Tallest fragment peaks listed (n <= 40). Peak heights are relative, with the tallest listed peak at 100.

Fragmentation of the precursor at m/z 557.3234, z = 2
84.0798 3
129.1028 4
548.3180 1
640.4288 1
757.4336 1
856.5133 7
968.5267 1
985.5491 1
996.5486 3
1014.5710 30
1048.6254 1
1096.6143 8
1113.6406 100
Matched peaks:
640.4288 y5
856.5133 y7 +SE
985.5491 y8 +E
996.5486 b8
968.5267 y8-NH3
548.3180 precursor-H2O++
1113.6406 precursor
84.0798 imm(K-NH3)
Rank 1: KESELPRRV, 90%
Elemental formula: C47H84N16O15
Theoretical neutral mass: 1112.6302 Da
Share of listed intensity explained: 72%
Backbone bonds with an ion: 4 of 8
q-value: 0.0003
Species: Homo sapiens
Measured neutral mass: 1112.632 Da

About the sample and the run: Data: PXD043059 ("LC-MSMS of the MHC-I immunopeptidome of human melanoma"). The origin of the sample is Homo sapiens. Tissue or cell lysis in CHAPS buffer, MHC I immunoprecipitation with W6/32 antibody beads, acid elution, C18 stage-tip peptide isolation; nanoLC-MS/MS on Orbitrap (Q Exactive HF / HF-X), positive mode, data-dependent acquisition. The sample: extract: MHC class I immunoprecipitated peptides. No protease step here; the peptides were measured undigested.